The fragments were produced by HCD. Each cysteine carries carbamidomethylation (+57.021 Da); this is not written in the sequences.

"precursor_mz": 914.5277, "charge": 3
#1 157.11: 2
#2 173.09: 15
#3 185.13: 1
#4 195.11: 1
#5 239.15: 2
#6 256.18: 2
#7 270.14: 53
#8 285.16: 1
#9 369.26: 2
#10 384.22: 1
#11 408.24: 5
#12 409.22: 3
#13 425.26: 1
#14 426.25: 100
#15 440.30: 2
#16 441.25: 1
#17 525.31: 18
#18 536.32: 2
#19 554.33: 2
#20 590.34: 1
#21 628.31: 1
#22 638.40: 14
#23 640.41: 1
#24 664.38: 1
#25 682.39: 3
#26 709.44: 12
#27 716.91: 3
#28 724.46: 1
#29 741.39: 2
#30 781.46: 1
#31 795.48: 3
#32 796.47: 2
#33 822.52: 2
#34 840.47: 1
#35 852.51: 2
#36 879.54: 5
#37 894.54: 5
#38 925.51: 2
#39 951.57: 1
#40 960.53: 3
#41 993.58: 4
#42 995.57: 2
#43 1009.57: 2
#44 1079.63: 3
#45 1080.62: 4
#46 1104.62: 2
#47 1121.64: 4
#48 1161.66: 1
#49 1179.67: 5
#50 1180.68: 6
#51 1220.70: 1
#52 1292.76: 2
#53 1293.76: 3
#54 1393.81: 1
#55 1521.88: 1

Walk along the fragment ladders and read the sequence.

With m/z 914.5277 and charge 3+, the precursor has a neutral mass of 2740.561 Da.

y ladder (C-terminus first), start = water + proton (19.018):
y2 173.09: +154.07 = a gap that may be G + P (this step gives no order)
y3 270.14: +97.05 = P
y4 426.25: +156.11 = R
y5 525.31: +99.06 = V
y6 638.40: +113.09 = L/I
y7 709.44: +71.04 = A
y8 822.52: +113.08 = L/I
y9 879.54: +57.02 = G
y10 993.58: +114.04 = N
y11 1121.64: +128.06 = Q
y12 1220.70: +99.06 = V
From: last y ion; to: whole peptide (MH+); difference: 1520.87 = an unassigned stretch

b series (read from the N-terminus; start 1.007, a proton):
b2 185.13: +184.12 = a gap that may be A + L/I (this step gives no order)
b ion 384.22: +199.09 = a gap that may be A + Q (this step gives no order)
b ion 441.25: +57.03 = G
b ion 554.33: +113.08 = L/I
b ion 682.39: +128.06 = Q
b ion 795.48: +113.09 = L/I
b ion 894.54: +99.06 = V
b ion 1009.57: +115.03 = D
b ion 1179.67: +170.10 = a gap that may be A + V, or G + L/I (this step gives no order)
b ion 1292.76: +113.09 = L/I
b ion 1393.81: +101.05 = T
b ion 1521.88: +128.07 = a gap that may be Q, or A + G (this step gives no order)

These steps get as far as (184.12 Da)(199.09 Da)GLQLVD(170.10 Da)LT(128.07 Da)VQNGLALVRP(154.07 Da), leaving the gaps open. L is written for L/I.

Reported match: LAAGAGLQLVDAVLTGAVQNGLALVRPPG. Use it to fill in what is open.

LA accounts for the 184.12 gap (calc. 184.121).
AGA accounts for the 199.09 gap (calc. 199.096).
AV accounts for the 170.10 gap (calc. 170.106).
GA accounts for the 128.07 gap (calc. 128.059).
PG accounts for the 154.07 gap (calc. 154.074).
The peptide's calculated mass is 2740.560 Da.

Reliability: 0.99
Fragment annotation:
173.09 y2+
185.13 b2+
195.11 PP internal
256.18 VR internal
270.14 y3+
285.16 NGL internal
369.26 LVR internal
384.22 b5+
408.24 y4-H2O+
409.22 y4-NH3+
426.25 y4+
440.30 ALVR internal
441.25 b6+
525.31 y5+
536.32 b7-H2O+
554.33 b7+
638.40 y6+
664.38 b8-H2O+
682.39 b8+
709.44 y7+
795.48 b9+
822.52 y8+
879.54 y9+
894.54 b10+
993.58 y10+
1009.57 b11+
1104.62 y11-NH3+
1121.64 y11+
1161.66 b13-H2O+
1179.67 b13+
1180.68 b13+ isotope
1220.70 y12+
1292.76 b14+
1293.76 b14+ isotope
1393.81 b15+
1521.88 b17+